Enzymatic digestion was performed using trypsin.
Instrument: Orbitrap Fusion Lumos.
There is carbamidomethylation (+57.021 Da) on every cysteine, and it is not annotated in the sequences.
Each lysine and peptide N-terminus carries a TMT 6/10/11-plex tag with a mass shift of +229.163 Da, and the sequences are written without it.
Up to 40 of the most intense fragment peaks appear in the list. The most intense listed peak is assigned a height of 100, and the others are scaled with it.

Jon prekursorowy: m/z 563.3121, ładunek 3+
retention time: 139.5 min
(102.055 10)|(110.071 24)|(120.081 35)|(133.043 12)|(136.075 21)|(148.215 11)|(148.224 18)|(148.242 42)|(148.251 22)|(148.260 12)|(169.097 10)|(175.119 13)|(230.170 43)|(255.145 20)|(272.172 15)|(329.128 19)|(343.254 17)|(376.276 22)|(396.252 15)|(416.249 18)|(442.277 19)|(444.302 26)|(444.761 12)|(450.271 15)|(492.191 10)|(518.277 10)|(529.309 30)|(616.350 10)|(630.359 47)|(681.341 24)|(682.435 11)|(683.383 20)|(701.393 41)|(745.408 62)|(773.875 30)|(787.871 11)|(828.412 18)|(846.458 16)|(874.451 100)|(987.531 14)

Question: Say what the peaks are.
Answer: y1 = 175.12, y2 = 272.17, y4 = 442.28, y5 = 529.31, y6 = 630.36, y7 = 701.39, b1 = 343.25, b2 = 444.30, b4 = 745.41, b5 = 874.45, b6 = 987.53, y2-NH3 = 255.15, y7-H2O = 683.38, a5 = 846.46, immonium E = 102.06, tag ion = 230.17

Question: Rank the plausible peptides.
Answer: ITWDELATSGLPR
Est. probability: 0.99
Other candidates: -

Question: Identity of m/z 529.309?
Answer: At m/z 529.309: y5, corresponding to the last 5 residues (SGLPR), charge 1+.

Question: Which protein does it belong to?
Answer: Short chain dehydrogenase/reductase family 39U member 1 (SDR39U1, A0ABI7Y8B1), residues 39 to 51.

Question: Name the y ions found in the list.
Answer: y1, y2, y4, y5, y6 and y7.

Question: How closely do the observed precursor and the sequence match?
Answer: That is an error of +0.1 ppm, since the calculated m/z is 563.3121.